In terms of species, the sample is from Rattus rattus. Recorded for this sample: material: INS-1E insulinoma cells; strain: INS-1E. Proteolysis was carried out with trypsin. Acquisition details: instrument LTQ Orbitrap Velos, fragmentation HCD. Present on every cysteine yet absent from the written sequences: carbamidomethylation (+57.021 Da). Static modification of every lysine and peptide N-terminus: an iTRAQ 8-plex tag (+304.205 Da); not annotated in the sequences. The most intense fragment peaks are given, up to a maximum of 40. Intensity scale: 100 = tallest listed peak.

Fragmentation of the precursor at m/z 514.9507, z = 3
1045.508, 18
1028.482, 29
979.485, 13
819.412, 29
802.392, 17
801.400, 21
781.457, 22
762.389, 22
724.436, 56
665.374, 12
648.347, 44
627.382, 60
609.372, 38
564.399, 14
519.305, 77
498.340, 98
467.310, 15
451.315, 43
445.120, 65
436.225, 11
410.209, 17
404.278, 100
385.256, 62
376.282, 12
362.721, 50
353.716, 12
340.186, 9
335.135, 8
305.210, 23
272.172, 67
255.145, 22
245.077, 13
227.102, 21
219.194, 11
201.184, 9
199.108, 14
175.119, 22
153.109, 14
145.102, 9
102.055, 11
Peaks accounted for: Imm-E at 102.055, y1 at 175.119, internal-PE-CO at 199.108, internal-PE at 227.102, internal-DE at 245.077, y2-NH3 at 255.145, y2 at 272.172, intact tag at 305.210, internal-PEL at 340.186, y6-H2O++ at 353.716, y6++ at 362.721, a1 at 376.282, y3 at 385.256, b1 at 404.278, y4 at 498.340, b2 at 519.305, y5-H2O at 609.372, y5 at 627.382, b3 at 648.347, y6 at 724.436, b4 at 762.389, y7 at 781.457, b5-H2O at 801.400, b5-NH3 at 802.392, b5 at 819.412, b7-NH3 at 1028.482, b7 at 1045.508
Candidates: {"VDENGPELLPR": "confident"}
Modified residues: only the fixed ones; Elemental formula: C60[13C]7H111N18[15N]O22; Measured neutral mass: 1541.830 Da; Residues the ladder does not order: none